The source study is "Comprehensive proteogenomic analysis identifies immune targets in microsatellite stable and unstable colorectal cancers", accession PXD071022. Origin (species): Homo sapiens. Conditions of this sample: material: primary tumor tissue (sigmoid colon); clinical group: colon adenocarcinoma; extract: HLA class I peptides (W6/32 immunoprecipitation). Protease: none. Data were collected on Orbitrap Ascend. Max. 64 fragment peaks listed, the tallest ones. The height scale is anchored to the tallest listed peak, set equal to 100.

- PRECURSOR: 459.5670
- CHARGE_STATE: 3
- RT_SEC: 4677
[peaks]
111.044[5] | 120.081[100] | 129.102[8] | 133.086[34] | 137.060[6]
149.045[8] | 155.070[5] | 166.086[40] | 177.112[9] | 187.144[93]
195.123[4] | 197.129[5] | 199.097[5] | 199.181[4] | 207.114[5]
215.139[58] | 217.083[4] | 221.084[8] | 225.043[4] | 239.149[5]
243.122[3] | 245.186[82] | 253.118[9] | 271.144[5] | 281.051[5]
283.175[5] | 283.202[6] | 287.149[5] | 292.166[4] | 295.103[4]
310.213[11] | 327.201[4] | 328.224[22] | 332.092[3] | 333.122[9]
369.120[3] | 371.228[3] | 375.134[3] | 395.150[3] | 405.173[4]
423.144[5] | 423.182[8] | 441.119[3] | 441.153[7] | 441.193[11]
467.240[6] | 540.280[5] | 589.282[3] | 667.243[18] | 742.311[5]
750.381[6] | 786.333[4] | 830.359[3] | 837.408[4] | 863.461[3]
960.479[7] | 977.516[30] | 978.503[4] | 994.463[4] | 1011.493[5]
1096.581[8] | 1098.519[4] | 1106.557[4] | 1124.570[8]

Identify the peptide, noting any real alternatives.
KYKNSEINFSF (99%)

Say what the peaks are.
Imm-F 120.081
y1 166.086
y2 253.118
b2 292.166
b6 750.381
b7 863.461
b8-NH3 960.479
b8 977.516
a9 1096.581
b9-H2O 1106.557
b9 1124.570

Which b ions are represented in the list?
b2, b6, b7, b8 and b9.

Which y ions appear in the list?
y1 and y2.

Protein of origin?
Protein phosphatase Mn(2+)-dependent 1K (PPM1K, Q8N3J5), residues 351 to 361.

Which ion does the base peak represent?
m/z 120.081 is assigned as Imm-F, that is, the immonium ion of phenylalanine.